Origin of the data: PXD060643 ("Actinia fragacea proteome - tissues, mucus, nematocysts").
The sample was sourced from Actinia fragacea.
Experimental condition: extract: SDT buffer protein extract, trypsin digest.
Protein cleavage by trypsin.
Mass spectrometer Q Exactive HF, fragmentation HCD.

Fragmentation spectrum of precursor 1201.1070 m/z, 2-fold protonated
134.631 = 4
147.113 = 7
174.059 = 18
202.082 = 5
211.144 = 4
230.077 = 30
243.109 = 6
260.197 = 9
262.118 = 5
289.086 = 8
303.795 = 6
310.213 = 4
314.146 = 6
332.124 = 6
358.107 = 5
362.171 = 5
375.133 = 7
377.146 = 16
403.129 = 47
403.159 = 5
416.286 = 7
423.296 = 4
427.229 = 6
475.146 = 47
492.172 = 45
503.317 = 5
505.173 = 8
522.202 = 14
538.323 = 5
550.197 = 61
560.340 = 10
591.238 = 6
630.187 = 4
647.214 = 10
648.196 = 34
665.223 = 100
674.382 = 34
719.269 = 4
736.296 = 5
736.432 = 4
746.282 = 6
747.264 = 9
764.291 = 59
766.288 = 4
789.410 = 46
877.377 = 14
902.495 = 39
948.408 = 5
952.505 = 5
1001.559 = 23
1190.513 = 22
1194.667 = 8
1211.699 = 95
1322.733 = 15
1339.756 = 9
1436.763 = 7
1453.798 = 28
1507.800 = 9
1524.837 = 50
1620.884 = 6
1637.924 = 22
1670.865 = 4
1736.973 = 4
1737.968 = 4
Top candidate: (ac)-MDNFDVIANQPIVIDNGSGVIK (almost certain, 99%)
Modifications: acetylation on the N-terminus
Bonds covered: 19 of 21
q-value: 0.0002
From protein: Alpha-centractin (LOC116301964, A0A6P8IJV0)
Measured neutral mass: 2400.199 Da
Ion assignments:
ion	m/z
y1	147.113
b1	174.059
GSG internal	202.082
PI internal	211.144
DN internal	230.077
NQ internal	243.109
y2	260.197
NF internal	262.118
b2	289.086
PIV internal	310.213
ANQ internal	314.146
FDV internal	362.171
a3	375.133
DNF internal	377.146
b3	403.129
y4	416.286
PIVI internal	423.296
IANQ internal	427.229
DNFD internal	492.172
y5	503.317
a4	522.202
PIVID internal	538.323
b4	550.197
y6	560.340
b5-H2O	647.214
b5-NH3	648.196
b5	665.223
y7	674.382
a6	736.296
b6-H2O	746.282
b6-NH3	747.264
b6	764.291
y8	789.410
b7	877.377
y9	902.495
b8	948.408
y10	1001.559
b10	1190.513
y12-NH3	1194.667
y12	1211.699
y13-NH3	1322.733
y13	1339.756
y14-NH3	1436.763
y14	1453.798
y15-NH3	1507.800
y15	1524.837
y16-NH3	1620.884
y16	1637.924